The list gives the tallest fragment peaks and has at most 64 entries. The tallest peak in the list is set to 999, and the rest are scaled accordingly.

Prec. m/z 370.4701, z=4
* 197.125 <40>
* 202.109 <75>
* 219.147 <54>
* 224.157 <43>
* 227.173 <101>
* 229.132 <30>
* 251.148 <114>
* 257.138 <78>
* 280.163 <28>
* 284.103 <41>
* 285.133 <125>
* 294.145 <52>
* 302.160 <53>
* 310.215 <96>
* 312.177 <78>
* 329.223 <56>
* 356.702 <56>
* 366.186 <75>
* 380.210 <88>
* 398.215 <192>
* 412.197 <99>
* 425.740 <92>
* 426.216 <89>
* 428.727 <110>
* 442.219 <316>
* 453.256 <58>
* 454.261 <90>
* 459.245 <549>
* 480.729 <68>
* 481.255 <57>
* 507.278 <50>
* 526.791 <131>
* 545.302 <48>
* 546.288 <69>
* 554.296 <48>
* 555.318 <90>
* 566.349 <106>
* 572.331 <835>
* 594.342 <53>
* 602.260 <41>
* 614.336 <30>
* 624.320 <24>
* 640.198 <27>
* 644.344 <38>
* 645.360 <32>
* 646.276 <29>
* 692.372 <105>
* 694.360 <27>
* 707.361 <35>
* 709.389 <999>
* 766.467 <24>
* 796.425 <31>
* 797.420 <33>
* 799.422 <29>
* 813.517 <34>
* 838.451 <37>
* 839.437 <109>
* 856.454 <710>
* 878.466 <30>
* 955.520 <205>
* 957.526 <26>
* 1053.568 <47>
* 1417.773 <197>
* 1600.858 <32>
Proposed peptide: IITVPVFHLFHR (confident, 99%)
Molecular formula: C73H111N19O14
Monoisotopic mass: 1477.8558 Da
Precursor error: -3.0 ppm
Bond coverage: 8 of 11
From protein: Dual E2 ubiquitin-conjugating enzyme/E3 ubiquitin-protein ligase BIRC6 (Birc6, O88738)
Location: 3983-3994
Organism: Mus musculus
Observed mass: 1477.851 Da
Explained peaks: y2 312.177, y3 459.245, y4 572.331, y5 709.389, y6 856.454, y6++ 428.727, y7 955.520, y8++ 526.791, b2 227.173, y3-NH3 442.219, y5-NH3 692.372, y6-NH3 839.437, b3-H2O 310.215, internal HL 251.148, internal FH-CO 257.138, internal FH 285.133, internal FHL 398.215, internal PVFH 481.255

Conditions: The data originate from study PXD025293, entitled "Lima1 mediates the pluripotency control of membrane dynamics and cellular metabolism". The specimen is from Mus musculus. Conditions of this sample: treatment: proximity-dependent biotinylation of Lima1 interactors; extract: anti-biotin antibody enrichment of biotinylated peptides. Digestion of the proteins employed trypsin. Run on timsTOF Pro. Processing: isotope clusters collapsed and converted to charge 1; other peaks left as measured.